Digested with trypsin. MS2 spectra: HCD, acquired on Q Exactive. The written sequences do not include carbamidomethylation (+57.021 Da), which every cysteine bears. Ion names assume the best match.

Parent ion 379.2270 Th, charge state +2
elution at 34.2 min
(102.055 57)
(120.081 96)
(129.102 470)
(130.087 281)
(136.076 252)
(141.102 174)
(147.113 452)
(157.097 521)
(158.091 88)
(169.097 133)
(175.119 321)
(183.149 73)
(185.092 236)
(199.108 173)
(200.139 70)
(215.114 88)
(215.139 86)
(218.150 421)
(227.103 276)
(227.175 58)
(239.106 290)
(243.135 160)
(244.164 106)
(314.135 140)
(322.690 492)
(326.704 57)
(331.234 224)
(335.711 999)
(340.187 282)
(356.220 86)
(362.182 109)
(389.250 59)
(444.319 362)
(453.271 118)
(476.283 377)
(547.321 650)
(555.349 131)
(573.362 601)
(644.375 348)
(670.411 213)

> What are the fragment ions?
- y6^2+, 335.711
- y5, 573.362
- a2, 157.097
- y1-H2O, 129.102
- y1, 147.113
- y2, 218.150
- y4, 444.319
- int(PEL), 340.187
- y1-NH3, 130.087
- int(PE), 227.103
- b2, 185.092
- y3, 331.234
- y6, 670.411
- int(PE-CO), 199.108
- int(EL), 243.135
- b3, 314.135
- y5-H2O, 555.349
- int(PELL), 453.271
- int(ELL), 356.220
- int(EL-CO), 215.139
- y2-H2O, 200.139
- int(LL), 227.175
- imm E, 102.055
- y6-H2O^2+, 326.704

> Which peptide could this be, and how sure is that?
SPELLAK (almost certain, 99%)

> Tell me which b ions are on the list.
b2 and b3.

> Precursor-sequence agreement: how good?
Against the calculated m/z of 379.2264, the error is +1.7 ppm.